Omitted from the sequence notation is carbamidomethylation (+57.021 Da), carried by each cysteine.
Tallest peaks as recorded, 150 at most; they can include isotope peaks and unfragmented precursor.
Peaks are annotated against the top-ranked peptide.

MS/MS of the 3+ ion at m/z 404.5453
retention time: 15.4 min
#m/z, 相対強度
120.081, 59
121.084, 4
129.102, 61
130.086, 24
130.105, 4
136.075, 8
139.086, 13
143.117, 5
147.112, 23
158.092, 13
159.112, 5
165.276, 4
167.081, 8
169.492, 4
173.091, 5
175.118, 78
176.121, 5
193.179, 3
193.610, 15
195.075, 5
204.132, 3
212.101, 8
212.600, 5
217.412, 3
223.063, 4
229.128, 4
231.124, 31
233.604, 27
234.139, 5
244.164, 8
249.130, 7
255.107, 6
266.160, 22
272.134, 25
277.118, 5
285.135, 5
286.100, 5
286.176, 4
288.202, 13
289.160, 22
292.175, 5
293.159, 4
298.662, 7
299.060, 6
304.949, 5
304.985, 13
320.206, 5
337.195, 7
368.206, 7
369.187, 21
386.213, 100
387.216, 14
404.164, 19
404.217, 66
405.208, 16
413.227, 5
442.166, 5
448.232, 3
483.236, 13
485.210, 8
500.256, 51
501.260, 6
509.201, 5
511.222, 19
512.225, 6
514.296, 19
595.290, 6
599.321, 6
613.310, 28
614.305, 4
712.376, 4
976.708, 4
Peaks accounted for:
y1	175.118
y2	289.160
y3	386.213
y3^2+	193.610
y4	500.256
y5	599.321
b2	266.160
b3	413.227
b5	613.310
b6	712.376
y1-NH3	158.092
y2-NH3	272.134
y3-H2O	368.206
y3-NH3	369.187
b2-NH3	249.130
b5-H2O	595.290
internal NP	212.101
internal FE	277.118
internal HF	285.135
internal HFEA	485.210
Imm-F	120.081
Imm-F isotope	121.084
y1 isotope	176.121
y3 isotope	387.216
y4 isotope	501.260
Peptide call: KHFEAVNPNR
Confidence: high
Modified residues: none
Elemental formula: C53H82N18O15
Monoisotopic mass: 1210.6207 Da
Precursor error: -5.5 ppm
Intensity explained: 50%
Source protein: Centrosomal protein 192 (Cep192, E9Q4Y4)
Residues: 173-182
Species: Mus musculus
Measured neutral mass: 1210.614 Da
Residues the ladder does not order: K1-H2, E4-A5

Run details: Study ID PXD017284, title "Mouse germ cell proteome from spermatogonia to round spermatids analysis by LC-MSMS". The sample is from Mus musculus. The sample: material: male germ cells; fraction: fraction 3. The digestion used trypsin. The mass spectrometer used was Q Exactive HF, with HCD as the fragmentation method.